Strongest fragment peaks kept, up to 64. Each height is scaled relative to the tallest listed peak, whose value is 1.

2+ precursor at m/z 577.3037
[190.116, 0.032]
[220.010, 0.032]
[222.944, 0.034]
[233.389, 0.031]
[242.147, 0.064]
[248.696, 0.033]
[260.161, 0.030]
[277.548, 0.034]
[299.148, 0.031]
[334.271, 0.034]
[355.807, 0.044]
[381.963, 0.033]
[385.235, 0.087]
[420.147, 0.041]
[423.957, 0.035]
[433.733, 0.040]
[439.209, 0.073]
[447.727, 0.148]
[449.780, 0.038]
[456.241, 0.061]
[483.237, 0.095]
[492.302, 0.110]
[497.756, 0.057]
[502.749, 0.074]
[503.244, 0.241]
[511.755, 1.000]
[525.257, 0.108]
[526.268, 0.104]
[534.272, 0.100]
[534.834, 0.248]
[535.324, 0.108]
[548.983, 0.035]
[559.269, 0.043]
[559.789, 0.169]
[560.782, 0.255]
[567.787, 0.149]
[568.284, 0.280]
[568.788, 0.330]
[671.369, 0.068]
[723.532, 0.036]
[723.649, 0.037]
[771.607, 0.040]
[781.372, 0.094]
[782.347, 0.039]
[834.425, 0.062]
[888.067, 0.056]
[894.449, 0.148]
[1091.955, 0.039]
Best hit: YRYPSNLQL
Est. probability: 0.99
Modified residues: none | Formula: C53H80N14O15 | Calculated mass: 1152.5928 Da | Precursor error: +0.1 ppm | Intensity explained: 47% | Protein match: Telomerase protein component 1 (TEP1, Q99973) | Residues: 463-471 | Organism: Homo sapiens | Neutral mass: 1152.593 Da | Residues the ladder does not order: Y1-R2, P4-N6
Annotated peaks:
[190.116, 0.032] "?"
[220.010, 0.032] "?"
[222.944, 0.034] "?"
[233.389, 0.031] "?"
[242.147, 0.064] "?"
[248.696, 0.033] "?"
[260.161, 0.030] "y2"
[277.548, 0.034] "?"
[299.148, 0.031] "?"
[334.271, 0.034] "?"
[355.807, 0.044] "?"
[381.963, 0.033] "?"
[385.235, 0.087] "?"
[420.147, 0.041] "?"
[423.957, 0.035] "?"
[433.733, 0.040] "?"
[439.209, 0.073] "b7-17(2+)"
[447.727, 0.148] "b7(2+)"
[449.780, 0.038] "?"
[456.241, 0.061] "?"
[483.237, 0.095] "b3"
[492.302, 0.110] "?"
[497.756, 0.057] "?"
[502.749, 0.074] "b8-18(2+)"
[503.244, 0.241] "b8-17(2+)"
[511.755, 1.000] "b8(2+)"
[525.257, 0.108] "?"
[526.268, 0.104] "?"
[534.272, 0.100] "?"
[534.834, 0.248] "?"
[535.324, 0.108] "?"
[548.983, 0.035] "?"
[559.269, 0.043] "?"
[559.789, 0.169] "?"
[560.782, 0.255] "?"
[567.787, 0.149] "?"
[568.284, 0.280] "?"
[568.788, 0.330] "parent-17(2+)"
[671.369, 0.068] "y6"
[723.532, 0.036] "?"
[723.649, 0.037] "?"
[771.607, 0.040] "?"
[781.372, 0.094] "b6"
[782.347, 0.039] "?"
[834.425, 0.062] "y7"
[888.067, 0.056] "?"
[894.449, 0.148] "b7"
[1091.955, 0.039] "?"

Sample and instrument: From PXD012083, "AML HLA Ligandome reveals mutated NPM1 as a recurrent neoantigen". The sample derives from Homo sapiens. Sample details: material: peripheral blood mononuclear cells; clinical group: acute myeloid leukemia; extract: HLA-bound peptides (immunoprecipitation). Measurement was carried out with no protease digestion. Dissociation method: CID.